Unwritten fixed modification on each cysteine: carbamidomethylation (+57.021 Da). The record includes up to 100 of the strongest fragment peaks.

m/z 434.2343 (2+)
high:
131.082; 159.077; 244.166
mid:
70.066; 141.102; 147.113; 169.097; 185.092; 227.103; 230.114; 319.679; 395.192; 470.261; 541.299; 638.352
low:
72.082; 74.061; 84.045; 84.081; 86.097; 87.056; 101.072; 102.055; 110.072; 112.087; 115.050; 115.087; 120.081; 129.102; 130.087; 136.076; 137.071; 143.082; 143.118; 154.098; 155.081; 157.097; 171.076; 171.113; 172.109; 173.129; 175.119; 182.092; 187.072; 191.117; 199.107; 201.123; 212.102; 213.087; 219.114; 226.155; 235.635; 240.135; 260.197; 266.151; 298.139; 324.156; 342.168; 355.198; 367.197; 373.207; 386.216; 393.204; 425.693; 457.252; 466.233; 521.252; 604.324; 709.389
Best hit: SAAPAPEPK
P(correct): 99%
PTMs: none | Elemental formula: C38H62N10O13 | Theoretical neutral mass: 866.4498 Da | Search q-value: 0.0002 | From protein: Nucleolar protein 16 (CELE_F49E2.5, A0A4V0IKJ7) | Residues: 187-195 | Residues whose order the peaks leave open: S1-A2
Peak identities: 70.066 immonium P | 84.045 immonium E-H2O | 84.081 immonium K-NH3 | 102.055 immonium E | 115.087 int. AA-CO | 129.102 y1-H2O | 130.087 y1-NH3 | 131.082 a2 | 141.102 int. AP-CO | 143.082 int. AA | 147.113 y1 | 159.077 b2 | 169.097 int. AP | 199.107 int. PE-CO | 212.102 b3-H2O | 226.155 y2-H2O | 227.103 int. PE | 230.114 b3 | 235.635 y4²⁺ | 240.135 int. AAP | 244.166 y2 | 266.151 int. PAP | 298.139 int. APE | 319.679 y6²⁺ | 324.156 int. PEP | 355.198 y7²⁺ | 373.207 y3 | 395.192 int. PAPE | 470.261 y4 | 541.299 y5 | 638.352 y6 | 709.389 y7

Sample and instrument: Species in the dataset: Caenorhabditis elegans and Homo sapiens. The protein sample was treated with trypsin for digestion. The instrument was Q Exactive HF, and the fragmentation method was HCD.